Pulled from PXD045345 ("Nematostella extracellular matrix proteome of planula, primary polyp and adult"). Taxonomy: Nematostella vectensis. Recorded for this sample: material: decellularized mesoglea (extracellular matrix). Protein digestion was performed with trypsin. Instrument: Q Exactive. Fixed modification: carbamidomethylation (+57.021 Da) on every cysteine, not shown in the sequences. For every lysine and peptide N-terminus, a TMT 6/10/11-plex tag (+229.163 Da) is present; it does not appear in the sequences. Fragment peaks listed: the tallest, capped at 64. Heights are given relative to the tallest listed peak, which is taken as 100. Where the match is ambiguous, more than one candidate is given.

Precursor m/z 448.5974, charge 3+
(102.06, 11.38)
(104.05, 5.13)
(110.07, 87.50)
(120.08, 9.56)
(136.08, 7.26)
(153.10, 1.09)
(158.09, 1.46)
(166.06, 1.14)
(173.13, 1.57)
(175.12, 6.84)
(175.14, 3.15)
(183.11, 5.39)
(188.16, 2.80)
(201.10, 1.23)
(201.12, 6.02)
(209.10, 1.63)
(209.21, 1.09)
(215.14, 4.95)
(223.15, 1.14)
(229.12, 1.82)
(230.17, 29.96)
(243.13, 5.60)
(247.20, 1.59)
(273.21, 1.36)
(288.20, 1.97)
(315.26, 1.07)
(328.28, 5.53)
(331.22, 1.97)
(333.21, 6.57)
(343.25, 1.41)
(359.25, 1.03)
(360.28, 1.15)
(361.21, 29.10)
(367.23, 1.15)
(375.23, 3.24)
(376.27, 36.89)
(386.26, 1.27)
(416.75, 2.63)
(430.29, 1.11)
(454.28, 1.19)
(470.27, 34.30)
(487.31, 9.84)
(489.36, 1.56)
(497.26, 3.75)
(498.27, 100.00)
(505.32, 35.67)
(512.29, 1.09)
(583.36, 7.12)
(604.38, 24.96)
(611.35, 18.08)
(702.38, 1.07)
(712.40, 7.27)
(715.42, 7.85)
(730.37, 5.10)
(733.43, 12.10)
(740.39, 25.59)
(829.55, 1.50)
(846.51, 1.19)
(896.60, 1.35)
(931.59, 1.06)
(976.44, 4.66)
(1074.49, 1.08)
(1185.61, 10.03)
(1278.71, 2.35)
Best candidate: MHLEVEK (prob. 0.99)
Calculated monoisotopic mass: 1342.7685 Da
Mass error: +1.4 ppm
Intensity explained: 83%
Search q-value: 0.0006
From protein: Uncharacterized protein (NEMVEDRAFT_v1g241189, A7RWK3)
Residues: 149-155
Protein's organism: Nematostella vectensis
Observed mass: 1342.770 Da
Fragment assignments: 376.27: y(1), 505.32: y(2), 604.38: y(3), 733.43: y(4), 846.51: y(5), 361.21: b(1), 498.27: b(2), 611.35: b(3), 740.39: b(4), 359.25: y(1)-NH3, 487.31: y(2)-H2O, 715.42: y(4)-H2O, 333.21: a(1), 470.27: a(2), 583.36: a(3), 712.40: a(4), 201.12: int(EV-CO), 215.14: int(LE-CO), 229.12: int(EV), 243.13: int(LE), 102.06: Imm-E, 104.05: Imm-M, 110.07: Imm-H, 230.17: whole tag